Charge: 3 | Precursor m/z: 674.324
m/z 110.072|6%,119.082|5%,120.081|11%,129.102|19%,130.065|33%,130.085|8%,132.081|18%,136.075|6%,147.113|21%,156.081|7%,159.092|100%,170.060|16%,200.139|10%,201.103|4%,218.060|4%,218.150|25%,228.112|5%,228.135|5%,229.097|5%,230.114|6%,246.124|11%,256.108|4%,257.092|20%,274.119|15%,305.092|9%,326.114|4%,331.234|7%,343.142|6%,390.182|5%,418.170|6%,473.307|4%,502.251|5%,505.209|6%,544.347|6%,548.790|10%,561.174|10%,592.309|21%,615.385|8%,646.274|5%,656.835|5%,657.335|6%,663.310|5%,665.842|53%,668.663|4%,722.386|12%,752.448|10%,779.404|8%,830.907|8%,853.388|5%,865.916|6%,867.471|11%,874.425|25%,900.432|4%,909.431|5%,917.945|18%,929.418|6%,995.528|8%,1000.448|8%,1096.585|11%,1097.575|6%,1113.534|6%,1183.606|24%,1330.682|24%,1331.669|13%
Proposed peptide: WSSCNIFSTQDHAAAAIAK [almost certain]
Monoisotopic mass: 2019.9473 Da
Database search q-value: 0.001
Measured neutral mass: 2019.950 Da
Ion assignments:
- imm. H, 110.072
- imm. F, 120.081
- y1-H2O+, 129.102
- y1-NH3+, 130.085
- y1+, 147.113
- imm. W, 159.092
- y2-H2O+, 200.139
- internal CN, 218.060
- y2+, 218.150
- internal NI, 228.135
- internal TQ, 230.114
- a2+, 246.124
- b2-H2O+, 256.108
- b2+, 274.119
- internal SCN, 305.092
- y3+, 331.234
- b3-H2O+, 343.142
- y5+, 473.307
- y6+, 544.347
- y11++, 548.790
- b5-NH3+, 561.174
- y12++, 592.309
- y7+, 615.385
- y13-H2O++, 656.835
- y13-NH3++, 657.335
- y13++, 665.842
- y14++, 722.386
- y8+, 752.448
- y15++, 779.404
- y16++, 830.907
- y17-NH3++, 865.916
- y9+, 867.471
- y17++, 874.425
- y18-NH3++, 909.431
- y18++, 917.945
- b18-NH3++, 929.418
- y10+, 995.528
- y11+, 1096.585
- y12+, 1183.606
- y13+, 1330.682

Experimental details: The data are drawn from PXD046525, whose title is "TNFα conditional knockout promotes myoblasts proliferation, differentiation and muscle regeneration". The sample is from Mus musculus. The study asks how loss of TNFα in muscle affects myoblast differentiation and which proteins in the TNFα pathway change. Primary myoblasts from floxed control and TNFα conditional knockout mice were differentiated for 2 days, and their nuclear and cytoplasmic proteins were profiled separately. Experimental condition: material: primary myoblasts; genotype: floxed control (Tnf flox); time: 2 days differentiation; extract: cytoplasmic protein fraction. Digest: trypsin. The measurements used Orbitrap Exploris 480 as the mass spectrometer and HCD for fragmentation.